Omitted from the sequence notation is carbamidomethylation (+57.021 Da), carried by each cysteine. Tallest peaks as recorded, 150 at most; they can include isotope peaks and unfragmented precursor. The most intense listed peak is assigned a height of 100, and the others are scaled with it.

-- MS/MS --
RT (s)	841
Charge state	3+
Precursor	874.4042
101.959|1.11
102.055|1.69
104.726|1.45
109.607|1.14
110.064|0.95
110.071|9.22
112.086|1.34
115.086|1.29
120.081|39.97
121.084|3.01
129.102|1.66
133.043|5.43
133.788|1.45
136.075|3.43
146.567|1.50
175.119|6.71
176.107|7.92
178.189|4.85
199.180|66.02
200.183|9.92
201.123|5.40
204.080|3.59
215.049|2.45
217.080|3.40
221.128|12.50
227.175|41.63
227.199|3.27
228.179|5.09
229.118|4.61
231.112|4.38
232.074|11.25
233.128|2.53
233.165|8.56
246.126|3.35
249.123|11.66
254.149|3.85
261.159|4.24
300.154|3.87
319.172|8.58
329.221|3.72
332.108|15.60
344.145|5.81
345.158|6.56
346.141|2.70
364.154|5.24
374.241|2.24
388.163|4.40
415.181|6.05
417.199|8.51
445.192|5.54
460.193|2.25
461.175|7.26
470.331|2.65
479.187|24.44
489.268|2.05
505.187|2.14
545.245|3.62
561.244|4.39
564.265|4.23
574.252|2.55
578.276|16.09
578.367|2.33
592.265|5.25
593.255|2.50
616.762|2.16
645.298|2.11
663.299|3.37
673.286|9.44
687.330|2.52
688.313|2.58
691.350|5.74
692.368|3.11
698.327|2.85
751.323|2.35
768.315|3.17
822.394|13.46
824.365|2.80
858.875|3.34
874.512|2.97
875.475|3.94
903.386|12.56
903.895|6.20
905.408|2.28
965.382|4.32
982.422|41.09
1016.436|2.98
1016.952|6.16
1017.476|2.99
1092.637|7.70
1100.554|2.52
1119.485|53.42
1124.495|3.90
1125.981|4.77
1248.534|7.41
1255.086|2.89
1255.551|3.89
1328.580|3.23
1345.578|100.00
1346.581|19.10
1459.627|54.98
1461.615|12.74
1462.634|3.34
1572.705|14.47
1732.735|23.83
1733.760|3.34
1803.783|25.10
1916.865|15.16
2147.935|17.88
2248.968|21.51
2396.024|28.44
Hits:
#1 ILFTDDIACINPEHCMLVCGSR [0.99]
Modified residues: only the fixed ones
Monoisotopic mass: 2620.1906 Da
Error: +0.1 ppm
Intensity explained: 72%
Bonds covered: 17 of 21
Fragment matches: 1345.578 (y11), 199.180 (a2), 1459.627 (y12), 1119.485 (y9), 227.175 (b2), 982.422 (y8), 120.081 (immonium F), 1803.783 (y15), 1732.735 (y14), 1346.581 (y11 isotope), 578.276 (y5), 332.108 (TDD internal), 1916.865 (y16), 1572.705 (y13), 822.394 (y7), 221.128 (FT-CO internal), 249.123 (FT internal), 232.074 (AC internal), 200.183 (a2 isotope), 673.286 (y11 2+), 110.071 (immonium H), 319.172 (y3), 233.165 (LF-CO internal), 1248.534 (y10), 175.119 (y1), 345.158 (IAC internal), 415.181 (DDIA internal), 344.145 (DDI internal), 691.350 (y6), 445.192 (TDDI internal), 133.043 (immonium C(cam)), 201.123 (DI-CO internal), 228.179 (b2 isotope), 229.118 (DI internal), 388.163 (CIN internal), 561.244 (y5-NH3), 231.112 (FT-H2O internal), 965.382 (y8-NH3), 261.159 (LF internal), 1124.495 (y19 2+), 300.154 (DIA internal), 204.080 (AC-CO internal), 217.080 (TD internal), 1328.580 (y11-NH3), 768.315 (PEHCML internal), 121.084 (immonium F isotope), 1016.436 (y17 2+), 687.330 (b6-H2O), 374.241 (b3), 102.055 (immonium E), 112.086 (immonium R-NH3)

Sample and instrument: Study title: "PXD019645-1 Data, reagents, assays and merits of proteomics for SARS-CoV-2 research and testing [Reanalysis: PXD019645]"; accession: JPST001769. enzyme=trypsin. Run on Orbitrap Fusion Lumos.